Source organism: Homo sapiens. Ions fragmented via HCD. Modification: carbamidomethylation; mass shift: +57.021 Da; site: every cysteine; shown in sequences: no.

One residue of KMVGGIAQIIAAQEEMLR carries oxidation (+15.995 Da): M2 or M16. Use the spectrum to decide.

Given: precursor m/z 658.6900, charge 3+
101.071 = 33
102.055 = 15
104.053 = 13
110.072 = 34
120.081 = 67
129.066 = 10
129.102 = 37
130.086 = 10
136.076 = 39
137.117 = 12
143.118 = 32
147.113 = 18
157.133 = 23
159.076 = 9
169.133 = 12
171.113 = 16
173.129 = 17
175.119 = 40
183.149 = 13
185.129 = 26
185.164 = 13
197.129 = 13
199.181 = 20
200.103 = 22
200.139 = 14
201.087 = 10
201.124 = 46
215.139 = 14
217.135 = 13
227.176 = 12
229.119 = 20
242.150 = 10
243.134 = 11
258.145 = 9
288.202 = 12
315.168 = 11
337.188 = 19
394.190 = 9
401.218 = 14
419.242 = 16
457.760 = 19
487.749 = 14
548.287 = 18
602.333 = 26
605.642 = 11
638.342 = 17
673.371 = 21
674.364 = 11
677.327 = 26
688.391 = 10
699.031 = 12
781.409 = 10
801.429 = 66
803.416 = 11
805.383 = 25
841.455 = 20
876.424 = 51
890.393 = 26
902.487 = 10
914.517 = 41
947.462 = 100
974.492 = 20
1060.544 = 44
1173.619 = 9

It is on M2, making the peptide KM[Oxidation]VGGIAQIIAAQEEMLR. The fragment evidence, b8 at 801.429, y7 at 876.424 and y8 at 947.462, agrees with M2 but not with M16.

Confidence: 0.99
Fragment assignments:
Imm-Q: 101.07
Imm-E: 102.06
Imm-M: 104.05
internal GI-CO: 143.12
internal IA-CO: 157.13
internal GI: 171.11
y1: 175.12
internal IA: 185.13
internal II-CO: 199.18
internal AQ: 200.10
internal II: 227.18
internal QI: 242.15
y2: 288.20
b7 2+: 337.19
y6-H2O 2+: 394.19
b8 2+: 401.22
y3: 419.24
b9 2+: 457.76
y4: 548.29
b6: 602.33
b7: 673.37
y5: 677.33
b8: 801.43
y6: 805.38
y16-NH3 2+: 841.46
y7: 876.42
b9: 914.52
y8: 947.46
y9: 1060.54
y10: 1173.62